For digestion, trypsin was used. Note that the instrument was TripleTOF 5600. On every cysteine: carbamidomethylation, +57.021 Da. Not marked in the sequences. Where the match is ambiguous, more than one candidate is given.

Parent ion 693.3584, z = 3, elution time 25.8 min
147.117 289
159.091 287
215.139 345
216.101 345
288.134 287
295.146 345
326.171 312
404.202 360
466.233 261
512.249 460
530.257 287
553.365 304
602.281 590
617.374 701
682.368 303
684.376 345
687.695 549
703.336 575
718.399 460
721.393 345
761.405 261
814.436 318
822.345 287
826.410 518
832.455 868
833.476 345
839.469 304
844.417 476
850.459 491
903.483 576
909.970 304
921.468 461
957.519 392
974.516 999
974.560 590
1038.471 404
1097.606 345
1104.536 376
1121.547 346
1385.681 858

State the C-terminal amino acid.
K (lysine).

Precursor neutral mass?
Applying (m/z − 1.00728) × 3 yields 2077.053 Da.

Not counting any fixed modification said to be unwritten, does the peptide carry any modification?
Affirmative: oxidation on M9 and oxidation on M15.

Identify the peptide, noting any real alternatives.
ELTWSQVLM(ox)AANTPM(ox)LLK [99%]

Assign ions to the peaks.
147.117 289 y1
159.091 287 W immonium
215.139 345 a2
216.101 345 internal SQ
288.134 287 internal TW
295.146 345 none
326.171 312 b3-18
404.202 360 none
466.233 261 none
512.249 460 b4-18
530.257 287 b4
553.365 304 y5-64
602.281 590 none
617.374 701 y5
682.368 303 none
684.376 345 none
687.695 549 p-17^3
703.336 575 none
718.399 460 y6
721.393 345 none
761.405 261 none
814.436 318 y7-18
822.345 287 none
826.410 518 b7-18
832.455 868 y7
833.476 345 none
839.469 304 none
844.417 476 b7
850.459 491 none
903.483 576 y8
909.970 304 y16-17^2
921.468 461 none
957.519 392 b8
974.516 999 y9
974.560 590 none
1038.471 404 none
1097.606 345 none
1104.536 376 b9
1121.547 346 y10
1385.681 858 none

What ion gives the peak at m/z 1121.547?
Identity of m/z 1121.547: y10 - the last 10 residues (MAANTPMLLK), charge 1+.

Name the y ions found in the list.
y1, y5, y6, y7, y8, y9 and y10.

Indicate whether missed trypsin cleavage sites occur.
None.

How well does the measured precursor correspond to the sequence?
The error is -2.6 ppm relative to the theoretical m/z of 693.3602.